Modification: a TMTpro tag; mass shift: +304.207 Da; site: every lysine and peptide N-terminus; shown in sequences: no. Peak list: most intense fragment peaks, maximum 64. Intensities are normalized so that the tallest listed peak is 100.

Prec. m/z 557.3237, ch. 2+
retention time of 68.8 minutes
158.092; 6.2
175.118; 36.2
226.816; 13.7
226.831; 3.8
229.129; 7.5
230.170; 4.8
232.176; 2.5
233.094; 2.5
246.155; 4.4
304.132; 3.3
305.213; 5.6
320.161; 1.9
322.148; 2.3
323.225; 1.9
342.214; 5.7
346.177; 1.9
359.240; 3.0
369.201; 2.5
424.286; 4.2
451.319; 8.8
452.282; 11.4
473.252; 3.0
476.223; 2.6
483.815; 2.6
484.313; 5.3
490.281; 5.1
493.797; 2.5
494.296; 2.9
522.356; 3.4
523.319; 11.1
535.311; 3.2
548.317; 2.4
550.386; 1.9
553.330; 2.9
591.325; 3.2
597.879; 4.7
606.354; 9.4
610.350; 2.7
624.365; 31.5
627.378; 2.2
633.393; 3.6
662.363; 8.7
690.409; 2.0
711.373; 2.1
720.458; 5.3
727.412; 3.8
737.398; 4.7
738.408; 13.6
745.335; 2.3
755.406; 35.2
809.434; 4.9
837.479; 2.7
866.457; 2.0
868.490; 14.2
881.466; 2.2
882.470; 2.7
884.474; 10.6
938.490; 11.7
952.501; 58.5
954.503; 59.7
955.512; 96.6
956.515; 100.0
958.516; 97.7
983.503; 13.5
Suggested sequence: FATMLAR, 0.99
Explained intensity: 28%
Cleavages seen: 6 of 6
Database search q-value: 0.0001
Observed mass: 1112.633 Da
Stretches of unproven order: none
Identified fragments:
* 175.12 = y1
* 755.41 = b4
* 624.37 = b3
* 868.49 = b5
* 452.28 = b1
* 523.32 = b2
* 606.35 = b3-H2O
* 662.36 = y6
* 229.13 = y2-NH3
* 158.09 = y1-NH3
* 342.21 = y3-NH3
* 305.21 = whole tag
* 490.28 = y4
* 737.40 = b4-H2O
* 246.16 = y2
* 424.29 = a1
* 727.41 = a4
* 304.13 = internal ATM
* 591.33 = y5
* 473.25 = y4-NH3
* 359.24 = y3
* 548.32 = precursor-H2O(2+)
* 346.18 = internal TML
Likely also present: FTGQVLPTAK (3+, m/z 557.34): y1 451.32, y2 522.36, b2 553.33, b3 610.35, y4 720.46, b4 738.41, b5 837.48

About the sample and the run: Cleaved with trypsin. Analysis was carried out on Orbitrap Fusion Lumos.